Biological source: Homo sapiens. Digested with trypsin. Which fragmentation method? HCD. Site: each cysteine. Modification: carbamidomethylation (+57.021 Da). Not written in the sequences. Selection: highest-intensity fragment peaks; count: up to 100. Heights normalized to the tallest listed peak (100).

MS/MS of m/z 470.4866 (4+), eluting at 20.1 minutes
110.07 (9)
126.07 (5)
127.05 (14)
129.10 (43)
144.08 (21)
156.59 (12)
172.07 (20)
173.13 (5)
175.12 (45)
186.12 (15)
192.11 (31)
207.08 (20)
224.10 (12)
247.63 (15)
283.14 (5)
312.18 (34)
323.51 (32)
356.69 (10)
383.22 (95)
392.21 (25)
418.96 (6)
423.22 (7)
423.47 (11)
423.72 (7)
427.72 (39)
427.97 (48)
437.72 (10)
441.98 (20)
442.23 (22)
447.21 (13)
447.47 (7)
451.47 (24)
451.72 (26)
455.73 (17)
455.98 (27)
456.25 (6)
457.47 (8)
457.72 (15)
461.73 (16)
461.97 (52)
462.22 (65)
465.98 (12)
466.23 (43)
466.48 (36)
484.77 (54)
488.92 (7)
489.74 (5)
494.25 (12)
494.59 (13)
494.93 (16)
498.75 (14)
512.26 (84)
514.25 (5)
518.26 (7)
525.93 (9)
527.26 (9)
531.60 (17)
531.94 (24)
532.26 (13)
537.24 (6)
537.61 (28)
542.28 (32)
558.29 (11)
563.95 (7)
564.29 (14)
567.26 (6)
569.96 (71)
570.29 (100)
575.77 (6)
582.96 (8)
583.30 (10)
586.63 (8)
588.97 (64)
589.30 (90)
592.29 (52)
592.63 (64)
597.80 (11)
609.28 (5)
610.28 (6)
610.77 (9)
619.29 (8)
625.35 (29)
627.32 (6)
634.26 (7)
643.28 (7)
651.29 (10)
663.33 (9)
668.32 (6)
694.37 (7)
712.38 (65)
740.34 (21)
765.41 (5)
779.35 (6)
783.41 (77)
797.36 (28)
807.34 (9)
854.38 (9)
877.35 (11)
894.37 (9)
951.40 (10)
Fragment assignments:
ion	m/z
y1	175.12
y2	312.18
y2²⁺	156.59
y3	383.22
y3²⁺	192.11
y4	512.26
y5	625.35
y6	712.38
y6²⁺	356.69
y7	783.41
y7²⁺	392.21
y8²⁺	456.25
y9²⁺	484.77
y9³⁺	323.51
y10²⁺	542.28
y13²⁺	663.33
y14³⁺	494.59
y15³⁺	537.61
y16³⁺	569.96
y16⁴⁺	427.72
y17³⁺	588.97
y17⁴⁺	441.98
b2	172.07
b7	668.32
y4-H2O	494.25
y4-H2O²⁺	247.63
y6-H2O	694.37
y7-H2O	765.41
y11-NH3²⁺	597.80
b5-NH3	537.24
b7-NH3	651.29
b8-NH3	779.35
b9-NH3	894.37
b10-NH3	951.40
b12-NH3²⁺	575.77
b13-NH3²⁺	619.29
a2	144.08
precursor-H2O⁴⁺	465.98
precursor-NH3⁴⁺	466.23
GK internal	186.12
Imm-H	110.07
y16⁴⁺ M+1	427.97
y17⁴⁺ M+1	442.23
precursor-NH3⁴⁺ M+1	466.48
y14³⁺ M+1	494.93
y16³⁺ M+1	570.29
y17³⁺ M+1	589.30
Candidate peptides:
- NGPERGGQDGKASLEAHR [0.99]
Formula: C75H123N29O28
Monoisotopic mass: 1877.9092 Da
Error: +4.3 ppm
Share of listed intensity explained: 63%
Backbone bonds with an ion: 16 of 17
Protein's organism: Homo sapiens